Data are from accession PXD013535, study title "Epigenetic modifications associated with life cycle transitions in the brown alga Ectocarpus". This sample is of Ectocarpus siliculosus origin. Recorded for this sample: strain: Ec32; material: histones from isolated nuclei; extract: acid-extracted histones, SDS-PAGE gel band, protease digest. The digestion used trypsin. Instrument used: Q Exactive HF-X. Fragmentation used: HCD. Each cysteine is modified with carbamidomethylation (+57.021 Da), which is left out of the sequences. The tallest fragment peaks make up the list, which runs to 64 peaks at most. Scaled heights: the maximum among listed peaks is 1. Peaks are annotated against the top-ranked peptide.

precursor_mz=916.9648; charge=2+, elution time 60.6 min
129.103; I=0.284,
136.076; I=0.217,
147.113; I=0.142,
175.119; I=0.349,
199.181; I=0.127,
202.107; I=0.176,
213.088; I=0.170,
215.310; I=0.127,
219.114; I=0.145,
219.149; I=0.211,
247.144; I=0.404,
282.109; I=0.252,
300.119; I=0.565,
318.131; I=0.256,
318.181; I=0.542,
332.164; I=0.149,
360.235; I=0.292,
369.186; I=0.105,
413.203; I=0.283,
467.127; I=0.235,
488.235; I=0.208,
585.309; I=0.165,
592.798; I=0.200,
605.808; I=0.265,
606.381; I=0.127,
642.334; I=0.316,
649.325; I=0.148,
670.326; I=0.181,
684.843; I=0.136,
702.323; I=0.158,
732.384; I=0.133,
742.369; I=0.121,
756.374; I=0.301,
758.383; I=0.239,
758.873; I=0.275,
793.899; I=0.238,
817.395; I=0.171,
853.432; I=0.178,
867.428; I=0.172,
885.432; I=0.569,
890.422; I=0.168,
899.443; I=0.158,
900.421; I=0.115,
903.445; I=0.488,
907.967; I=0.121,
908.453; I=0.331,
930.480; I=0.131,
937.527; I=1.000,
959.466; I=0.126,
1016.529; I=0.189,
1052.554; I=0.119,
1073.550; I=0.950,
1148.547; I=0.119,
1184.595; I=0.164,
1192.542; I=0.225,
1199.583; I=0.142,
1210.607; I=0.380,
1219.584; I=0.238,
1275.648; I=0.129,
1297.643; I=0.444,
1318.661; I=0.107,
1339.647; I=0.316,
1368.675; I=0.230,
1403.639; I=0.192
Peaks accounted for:
175.12 → y1
219.11 → int FA
219.15 → a2
247.14 → b2
318.18 → b3
585.31 → y5
605.81 → y11^2+
642.33 → y6
649.33 → y12^2+
684.84 → y13^2+
742.37 → b7-H2O
756.37 → y7
758.38 → y14^2+
793.90 → y15^2+
817.40 → b8
867.43 → y16^2+
903.45 → y8
907.97 → precursor-H2O^2+
908.45 → precursor-NH3^2+
930.48 → b9
1016.53 → y9
1073.55 → y10
1210.61 → y11
1297.64 → y12
1368.68 → y13
Sequence: VFAFASHGLFNGPANQR
Estimated probability: 99%
Molecular formula: C84H121N25O22
Monoisotopic mass: 1831.9118 Da
Precursor mass error: +1.8 ppm
Intensity explained: 45%
Cleavages seen: 13 of 16
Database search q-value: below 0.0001
Observed mass: 1831.915 Da
Stretches of unproven order: P13-Q16